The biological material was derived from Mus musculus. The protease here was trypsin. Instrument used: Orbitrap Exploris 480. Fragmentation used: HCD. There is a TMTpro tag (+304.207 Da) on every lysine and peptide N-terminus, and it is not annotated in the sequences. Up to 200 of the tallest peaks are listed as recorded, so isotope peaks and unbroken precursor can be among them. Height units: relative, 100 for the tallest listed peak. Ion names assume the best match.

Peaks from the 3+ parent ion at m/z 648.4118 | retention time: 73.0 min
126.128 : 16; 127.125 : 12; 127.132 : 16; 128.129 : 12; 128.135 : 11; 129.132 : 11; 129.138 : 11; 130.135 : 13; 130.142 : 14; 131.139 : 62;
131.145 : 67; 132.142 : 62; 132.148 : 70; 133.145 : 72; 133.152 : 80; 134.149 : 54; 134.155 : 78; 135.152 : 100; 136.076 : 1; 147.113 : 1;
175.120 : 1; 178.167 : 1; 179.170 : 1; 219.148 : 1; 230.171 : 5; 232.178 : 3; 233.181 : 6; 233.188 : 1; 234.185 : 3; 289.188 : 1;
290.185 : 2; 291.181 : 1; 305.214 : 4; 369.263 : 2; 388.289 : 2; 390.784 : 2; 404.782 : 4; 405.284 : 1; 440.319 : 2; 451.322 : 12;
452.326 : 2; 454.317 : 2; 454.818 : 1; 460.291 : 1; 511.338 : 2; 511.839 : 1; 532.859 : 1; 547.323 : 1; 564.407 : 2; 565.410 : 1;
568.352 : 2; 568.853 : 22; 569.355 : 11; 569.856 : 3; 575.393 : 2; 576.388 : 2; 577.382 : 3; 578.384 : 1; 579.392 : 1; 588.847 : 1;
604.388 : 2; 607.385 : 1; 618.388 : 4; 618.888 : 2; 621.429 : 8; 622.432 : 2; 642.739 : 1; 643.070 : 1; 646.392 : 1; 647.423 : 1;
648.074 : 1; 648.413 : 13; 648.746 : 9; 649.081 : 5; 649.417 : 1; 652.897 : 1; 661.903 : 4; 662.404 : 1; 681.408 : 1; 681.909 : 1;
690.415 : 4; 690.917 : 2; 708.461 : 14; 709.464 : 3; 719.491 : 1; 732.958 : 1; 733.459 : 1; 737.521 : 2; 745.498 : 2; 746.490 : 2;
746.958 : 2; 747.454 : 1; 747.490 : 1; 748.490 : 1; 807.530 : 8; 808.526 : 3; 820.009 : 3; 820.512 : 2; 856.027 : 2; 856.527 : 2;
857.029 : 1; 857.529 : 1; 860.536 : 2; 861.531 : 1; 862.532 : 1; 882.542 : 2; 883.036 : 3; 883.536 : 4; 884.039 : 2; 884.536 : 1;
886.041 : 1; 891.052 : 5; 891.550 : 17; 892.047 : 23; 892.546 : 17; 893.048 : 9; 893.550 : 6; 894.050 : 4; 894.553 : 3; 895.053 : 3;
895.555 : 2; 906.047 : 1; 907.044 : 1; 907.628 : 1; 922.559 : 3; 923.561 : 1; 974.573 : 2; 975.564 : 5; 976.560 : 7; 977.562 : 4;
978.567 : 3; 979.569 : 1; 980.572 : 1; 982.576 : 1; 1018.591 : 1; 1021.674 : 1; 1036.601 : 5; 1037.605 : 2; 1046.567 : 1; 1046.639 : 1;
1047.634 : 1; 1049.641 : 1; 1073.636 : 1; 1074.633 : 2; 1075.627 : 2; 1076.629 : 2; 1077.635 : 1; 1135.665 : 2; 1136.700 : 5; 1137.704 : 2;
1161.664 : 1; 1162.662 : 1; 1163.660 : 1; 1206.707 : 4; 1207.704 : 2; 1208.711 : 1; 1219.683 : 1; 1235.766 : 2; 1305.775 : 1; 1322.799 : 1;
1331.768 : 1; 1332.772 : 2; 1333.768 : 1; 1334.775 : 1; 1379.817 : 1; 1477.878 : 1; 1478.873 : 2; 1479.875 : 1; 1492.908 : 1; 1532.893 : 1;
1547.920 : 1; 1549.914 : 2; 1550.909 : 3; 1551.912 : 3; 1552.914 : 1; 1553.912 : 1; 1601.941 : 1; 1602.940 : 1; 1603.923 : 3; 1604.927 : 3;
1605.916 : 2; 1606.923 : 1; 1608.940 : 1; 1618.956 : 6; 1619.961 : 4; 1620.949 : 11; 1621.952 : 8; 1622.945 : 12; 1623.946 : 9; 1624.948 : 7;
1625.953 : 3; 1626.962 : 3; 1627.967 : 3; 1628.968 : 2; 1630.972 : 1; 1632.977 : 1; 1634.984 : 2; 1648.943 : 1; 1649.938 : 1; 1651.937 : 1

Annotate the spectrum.
126.128 is reporter ion, 127.125 is reporter ion, 127.132 is reporter ion, 128.129 is reporter ion, 128.135 is reporter ion, 129.132 is reporter ion, 129.138 is reporter ion, 130.135 is reporter ion, 130.142 is reporter ion, 131.139 is reporter ion, 131.145 is reporter ion, 132.142 is reporter ion, 132.148 is reporter ion, 133.145 is reporter ion, 133.152 is reporter ion, 134.149 is reporter ion, 134.155 is reporter ion, 135.152 is reporter ion, 305.214 is tag ion, 369.263 is b1++, 404.782 is b2++, 405.284 is b2++ iso1, 451.322 is y1, 452.326 is y1 iso1, 454.317 is b3++, 454.818 is b3++ iso1, 511.338 is b4++, 511.839 is b4++ iso1, 564.407 is y2, 565.410 is y2 iso1, 568.853 is b5++, 569.355 is b5++ iso1, 569.856 is b5++ iso2, 618.388 is b6++, 618.888 is b6++ iso1, 621.429 is y3, 622.432 is y3 iso1, 642.739 is p-NH3+++, 643.070 is p-NH3+++ iso1, 648.413 is p+++, 648.746 is p+++ iso1, 649.081 is p+++ iso2, 649.417 is p+++ iso3, 652.897 is b7-H2O++, 661.903 is b7++, 662.404 is b7++ iso1, 681.408 is b8-H2O++, 681.909 is b8-H2O++ iso1, 690.415 is b8++, 690.917 is b8++ iso1, 708.461 is y4, 709.464 is y4 iso1, 737.521 is b1, 746.958 is b9++, 747.454 is b9++ iso1, 807.530 is y5, 907.628 is b3, 922.559 is y6, 923.561 is y6 iso1, 1018.591 is y7-H2O, 1021.674 is b4, 1036.601 is y7, 1037.605 is y7 iso1, 1135.665 is y8, 1136.700 is b5, 1137.704 is b5 iso1, 1206.707 is y9, 1207.704 is y9 iso1, 1208.711 is y9 iso2, 1235.766 is b6, 1305.775 is b7-NH3, 1322.799 is b7, 1379.817 is b8, 1492.908 is b9

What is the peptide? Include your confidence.
KAVNDVSGLK (secure)

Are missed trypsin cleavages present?
It contains 1, located after K1.

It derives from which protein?
Probable rRNA-processing protein EBP2 (Ebna1bp2, Q9D903), residues 45 to 54.

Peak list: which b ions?
b1, b2, b3, b4, b5, b6, b7, b8 and b9.